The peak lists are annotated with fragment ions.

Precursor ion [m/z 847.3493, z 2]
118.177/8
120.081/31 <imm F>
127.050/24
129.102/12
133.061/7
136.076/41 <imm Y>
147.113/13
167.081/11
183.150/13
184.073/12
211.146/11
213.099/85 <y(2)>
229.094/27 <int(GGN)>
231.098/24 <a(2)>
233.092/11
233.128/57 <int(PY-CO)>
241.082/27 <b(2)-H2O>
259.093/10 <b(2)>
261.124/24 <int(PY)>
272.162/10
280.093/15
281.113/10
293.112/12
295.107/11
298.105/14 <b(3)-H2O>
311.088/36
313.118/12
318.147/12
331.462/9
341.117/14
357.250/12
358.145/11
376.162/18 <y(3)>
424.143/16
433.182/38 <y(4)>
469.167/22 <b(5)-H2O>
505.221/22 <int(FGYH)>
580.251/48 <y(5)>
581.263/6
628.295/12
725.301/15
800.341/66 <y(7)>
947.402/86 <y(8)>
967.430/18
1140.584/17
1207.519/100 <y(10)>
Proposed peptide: EEGGNPYFGYFGYHG - very strong
Modifications: none
Calculated monoisotopic mass: 1692.6845 Da
Precursor error: -0.3 ppm
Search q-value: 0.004
Organism: Homo sapiens
Neutral mass: 1692.684 Da
Residues whose order the peaks leave open: G3-N5, P6-Y7, G9-Y10, H14-G15

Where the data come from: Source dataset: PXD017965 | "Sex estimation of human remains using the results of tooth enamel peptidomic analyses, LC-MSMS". The sample derives from Homo sapiens. Enamel etched with 1.5 M HCl (three 4-min or one 10-min incubation), dried, desalted on SDB-XC StageTips; nanoLC on 50 cm C18 column, Q Exactive Plus, data-dependent HCD MS/MS. Sample conditions: material: tooth enamel (archaeological remains). Digestion enzyme: none used.